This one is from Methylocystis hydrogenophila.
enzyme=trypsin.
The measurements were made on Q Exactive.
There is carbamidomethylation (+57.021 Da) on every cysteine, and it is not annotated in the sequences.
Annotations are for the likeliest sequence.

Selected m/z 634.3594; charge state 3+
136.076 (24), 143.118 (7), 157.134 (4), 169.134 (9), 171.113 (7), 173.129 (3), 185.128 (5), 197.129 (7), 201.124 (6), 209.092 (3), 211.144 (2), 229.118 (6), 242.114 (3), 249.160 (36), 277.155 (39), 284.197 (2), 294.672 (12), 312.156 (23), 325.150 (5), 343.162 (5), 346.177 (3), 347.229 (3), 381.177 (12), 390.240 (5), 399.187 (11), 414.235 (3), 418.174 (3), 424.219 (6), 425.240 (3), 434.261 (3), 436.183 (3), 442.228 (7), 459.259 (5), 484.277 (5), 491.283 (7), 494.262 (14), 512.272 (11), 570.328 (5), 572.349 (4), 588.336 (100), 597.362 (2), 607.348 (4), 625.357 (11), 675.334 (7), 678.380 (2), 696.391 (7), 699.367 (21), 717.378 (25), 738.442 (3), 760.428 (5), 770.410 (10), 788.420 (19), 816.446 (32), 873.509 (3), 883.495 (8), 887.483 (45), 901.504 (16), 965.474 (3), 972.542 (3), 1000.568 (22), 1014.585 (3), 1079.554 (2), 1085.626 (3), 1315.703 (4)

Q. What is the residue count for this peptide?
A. A total of 18 residues.

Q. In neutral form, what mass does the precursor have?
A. First m/z − 1.00728, then × 3: 1900.056 Da.

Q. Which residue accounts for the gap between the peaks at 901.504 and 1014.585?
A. The gap comes to 113.081. The residue that fits is leucine or isoleucine (L/I), residue mass 113.084.

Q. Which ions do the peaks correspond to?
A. 136.076 imm(Y) | 143.118 int. AV-CO | 157.134 int. IA-CO | 169.134 int. PV-CO | 171.113 int. AV | 173.129 int. SI-CO | 185.128 int. IA | 197.129 int. PV | 201.124 int. SI | 211.144 int. LP | 229.118 int. VE | 242.114 int. PGS | 249.160 a2 | 277.155 b2 | 284.197 int. IAV | 294.672 y6++ | 312.156 int. PVD | 343.162 int. PGST | 347.229 y3 | 390.240 b3 | 399.187 int. PVDS | 425.240 int. LPVD | 434.261 y4 | 442.228 int. PGSTV | 491.283 y5 | 512.272 int. PVDSI | 570.328 y6-H2O | 588.336 y6 | 625.357 int. PVDSII | 699.367 y7-H2O | 717.378 y7 | 760.428 a7 | 770.410 b7-H2O | 788.420 b7 | 816.446 y8 | 873.509 a8 | 883.495 b8-H2O | 887.483 y9 | 901.504 b8 | 1000.568 y10 | 1014.585 b9 | 1085.626 b10 | 1315.703 y13

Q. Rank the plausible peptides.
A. YLLPVDSIIAVEPGSTVK
P(correct): 99%